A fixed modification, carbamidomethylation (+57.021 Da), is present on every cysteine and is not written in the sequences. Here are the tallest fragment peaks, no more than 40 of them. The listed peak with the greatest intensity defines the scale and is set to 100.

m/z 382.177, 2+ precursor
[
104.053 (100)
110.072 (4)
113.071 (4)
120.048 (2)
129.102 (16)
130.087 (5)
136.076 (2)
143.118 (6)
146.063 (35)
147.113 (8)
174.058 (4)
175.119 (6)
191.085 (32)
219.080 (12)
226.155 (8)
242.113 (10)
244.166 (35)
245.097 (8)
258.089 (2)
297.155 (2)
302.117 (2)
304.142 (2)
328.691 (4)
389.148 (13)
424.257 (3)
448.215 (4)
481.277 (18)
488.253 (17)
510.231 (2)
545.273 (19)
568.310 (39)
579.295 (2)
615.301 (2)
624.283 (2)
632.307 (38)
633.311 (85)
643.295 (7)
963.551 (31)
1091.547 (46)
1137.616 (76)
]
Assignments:
m/z 104.053: immonium M
m/z 129.102: y1-H2O
m/z 130.087: y1-NH3
m/z 147.113: y1
m/z 191.085: a2
m/z 219.080: b2
m/z 226.155: y2-H2O
m/z 242.113: SGP internal
m/z 244.166: y2
m/z 258.089: b3-H2O
m/z 302.117: GPM[+15.9949] internal
m/z 389.148: SGPM[+15.9949] internal
m/z 424.257: y4-CH4SO
m/z 481.277: y5-CH4SO
m/z 488.253: y4
m/z 545.273: y5
m/z 568.310: y6-CH4SO
m/z 632.307: y6
Matches:
#1 MSGPM[+15.9949]PK [0.99]
Formula: C31H54N8O10S2
Monoisotopic mass: 762.3404 Da
Share of listed intensity explained: 53%
Backbone bonds with an ion: 5 of 6

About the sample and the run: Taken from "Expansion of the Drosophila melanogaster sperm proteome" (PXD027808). Species sampled: Drosophila melanogaster. The sample: strain: w1118; material: sperm from seminal vesicles; time: 7 days old; medium: cornmeal medium. Protein digestion was performed with trypsin. Instrument: Q Exactive.